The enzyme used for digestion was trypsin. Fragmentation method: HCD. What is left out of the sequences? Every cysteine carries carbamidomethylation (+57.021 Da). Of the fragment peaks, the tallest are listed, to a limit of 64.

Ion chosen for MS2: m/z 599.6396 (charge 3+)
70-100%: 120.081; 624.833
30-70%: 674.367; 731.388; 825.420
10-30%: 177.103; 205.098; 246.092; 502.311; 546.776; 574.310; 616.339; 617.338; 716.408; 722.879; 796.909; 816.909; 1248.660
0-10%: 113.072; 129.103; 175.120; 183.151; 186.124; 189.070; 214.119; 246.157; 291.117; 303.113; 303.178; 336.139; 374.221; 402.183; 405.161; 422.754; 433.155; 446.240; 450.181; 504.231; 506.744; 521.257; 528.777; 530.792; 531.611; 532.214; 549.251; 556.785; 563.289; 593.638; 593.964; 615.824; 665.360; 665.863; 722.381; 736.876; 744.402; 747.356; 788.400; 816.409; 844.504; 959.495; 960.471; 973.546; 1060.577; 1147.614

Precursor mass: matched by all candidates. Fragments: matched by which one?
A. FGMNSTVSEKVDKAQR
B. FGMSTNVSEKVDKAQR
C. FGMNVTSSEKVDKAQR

Answer: C
Matches (b and y ions) = 18 for A, 16 for B and 22 for C.

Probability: 99%
Peak assignments: 175.120 (y1), 303.178 (y2), 502.311 (y4), 617.338 (y5), 716.408 (y6), 844.504 (y7), 422.754 (y7^2), 973.546 (y8), 1060.577 (y9), 530.792 (y9^2), 1147.614 (y10), 574.310 (y10^2), 1248.660 (y11), 624.833 (y11^2), 674.367 (y12^2), 731.388 (y13^2), 796.909 (y14^2), 531.611 (y14^3), 825.420 (y15^2), 205.098 (b2), 336.139 (b3), 450.181 (b4), 549.251 (b5), 615.824 (y11-H2O^2), 665.360 (y12-H2O^2), 722.381 (y13-H2O^2), 722.879 (y13-NH3^2), 788.400 (y14-NH3^2), 816.409 (y15-H2O^2), 816.909 (y15-NH3^2), 433.155 (b4-NH3), 177.103 (a2), 521.257 (a5), 593.638 (precursor-H2O^3), 593.964 (precursor-NH3^3), 186.124 (internal NV-CO), 189.070 (internal GM), 214.119 (internal NV), 246.092 (internal MN), 303.113 (internal GMN), 402.183 (internal GMNV), 405.161 (internal TSSE), 120.081 (F immonium), 665.863 (y12-H2O^2 isotope)